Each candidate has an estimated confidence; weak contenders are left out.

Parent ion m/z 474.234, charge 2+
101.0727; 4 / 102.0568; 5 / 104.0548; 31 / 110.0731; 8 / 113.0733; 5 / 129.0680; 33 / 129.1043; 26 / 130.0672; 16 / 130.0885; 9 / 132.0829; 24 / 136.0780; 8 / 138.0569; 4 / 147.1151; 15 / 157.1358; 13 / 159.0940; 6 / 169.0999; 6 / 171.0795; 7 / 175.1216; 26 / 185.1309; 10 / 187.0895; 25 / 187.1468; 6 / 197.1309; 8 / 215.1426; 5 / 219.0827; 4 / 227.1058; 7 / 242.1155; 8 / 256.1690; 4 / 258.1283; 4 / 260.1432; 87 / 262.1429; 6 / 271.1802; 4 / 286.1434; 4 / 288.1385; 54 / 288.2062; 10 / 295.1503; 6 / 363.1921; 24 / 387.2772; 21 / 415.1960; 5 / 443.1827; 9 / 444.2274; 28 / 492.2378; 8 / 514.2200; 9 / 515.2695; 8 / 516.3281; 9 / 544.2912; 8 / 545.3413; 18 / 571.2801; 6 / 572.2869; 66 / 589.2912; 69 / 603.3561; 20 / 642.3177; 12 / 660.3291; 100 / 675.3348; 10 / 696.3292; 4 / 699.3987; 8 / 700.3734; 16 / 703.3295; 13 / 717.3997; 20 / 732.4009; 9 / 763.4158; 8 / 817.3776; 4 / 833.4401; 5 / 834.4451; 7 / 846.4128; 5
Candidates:
1) TWAPETDK, probability 0.99
Modified residues: none; Chemical formula: C42H62N10O15; Share of listed intensity explained: 46%; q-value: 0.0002; Measured neutral mass: 946.453 Da
Fragment matches: E immonium at 102.0568; y1-H2O at 129.1043; y1-NH3 at 130.0885; y1 at 147.1151; W immonium at 159.0940; internal-AP at 169.0999; internal-PE at 227.1058; internal-WA at 258.1283; a2 at 260.1432; y2 at 262.1429; y5-H2O++ at 286.1434; b2 at 288.1385; y5++ at 295.1503; y3 at 363.1921; y7-NH3++ at 415.1960; internal-PETD at 443.1827; y4 at 492.2378; y5-H2O at 571.2801; y5 at 589.2912; y6-H2O at 642.3177; y6 at 660.3291; y7 at 846.4128

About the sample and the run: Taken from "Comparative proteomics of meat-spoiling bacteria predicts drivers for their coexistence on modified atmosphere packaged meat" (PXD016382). Conditions of this sample: material: bacterial cells; medium: meat simulation medium; time: exponential growth phase. The proteins were cleaved with trypsin. MS instrument: Q Exactive HF-X | fragmentation: HCD.